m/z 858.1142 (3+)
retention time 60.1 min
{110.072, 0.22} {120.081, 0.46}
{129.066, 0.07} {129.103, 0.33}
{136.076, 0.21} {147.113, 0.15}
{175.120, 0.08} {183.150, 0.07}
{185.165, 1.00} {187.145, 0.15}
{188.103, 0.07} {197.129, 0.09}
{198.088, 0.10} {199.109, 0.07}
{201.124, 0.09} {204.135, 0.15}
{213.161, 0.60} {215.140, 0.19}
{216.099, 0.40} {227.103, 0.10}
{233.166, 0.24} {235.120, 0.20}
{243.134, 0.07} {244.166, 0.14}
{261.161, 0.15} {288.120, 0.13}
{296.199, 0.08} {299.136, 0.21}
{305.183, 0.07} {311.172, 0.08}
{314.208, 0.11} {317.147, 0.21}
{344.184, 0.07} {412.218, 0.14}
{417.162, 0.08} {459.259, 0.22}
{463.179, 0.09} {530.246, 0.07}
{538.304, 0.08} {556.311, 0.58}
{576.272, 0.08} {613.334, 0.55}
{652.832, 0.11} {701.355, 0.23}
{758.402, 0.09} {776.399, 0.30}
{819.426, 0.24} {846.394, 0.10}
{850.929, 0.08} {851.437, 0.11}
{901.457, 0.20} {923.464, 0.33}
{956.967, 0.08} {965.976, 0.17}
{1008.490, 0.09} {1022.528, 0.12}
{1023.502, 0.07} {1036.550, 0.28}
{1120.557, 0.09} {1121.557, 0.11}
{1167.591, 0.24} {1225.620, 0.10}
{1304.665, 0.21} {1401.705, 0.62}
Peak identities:
147.113	y1 +K
204.135	y2 +G
305.183	y3 +T
459.259	y5 +PG
556.311	y6 +P
613.334	y7 +G
776.399	y8 +Y
923.464	y9 +F
1036.550	y10 +L
1167.591	y11 +M
652.832	y12(2+) +H
1401.705	y13 +P
701.355	y13(2+)
850.929	y16(2+) +ADL
901.457	y17(2+) +T
965.976	y18(2+) +E
1022.528	y19(2+) +L
213.161	b2 +VL
314.208	b3 +T
129.103	y1-18
538.304	y6-18
956.967	y18-18(2+)
1121.557	y21-17(2+)
296.199	b3-18
185.165	a2
187.145	internal LT-28
188.103	internal TN-28
197.129	internal LT-18
198.088	internal TN-18
215.140	internal LT
216.099	internal TN
233.166	internal LF-28
235.120	internal PH
243.134	internal LE
261.161	internal LF
288.120	internal TAD
299.136	internal TNT-18
317.147	internal TNT
344.184	internal TLE
417.162	internal ETAD
110.072	immonium H
120.081	immonium F
136.076	immonium Y
851.437	y16(2+) iso1
Interpretation: VLTNTLETADLPHMLFYGPPGTGK 90%
PTMs: none
Theoretical neutral mass: 2571.3043 Da
Precursor mass error: +6.4 ppm
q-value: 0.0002
Precursor neutral mass: 2571.321 Da
Stretches of unproven order: V1-L2, N4-T5, A9-L11, P20-G21

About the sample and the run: Organism of origin: Triticum aestivum. Experimental condition: material: protoplasts; genotype: transient expression of TaSGT1-GFP; treatment: bait TaSGT1-GFP; time: 16 h after transfection; extract: immunoprecipitation eluate. Enzyme: trypsin. Precursor fragmentation: HCD.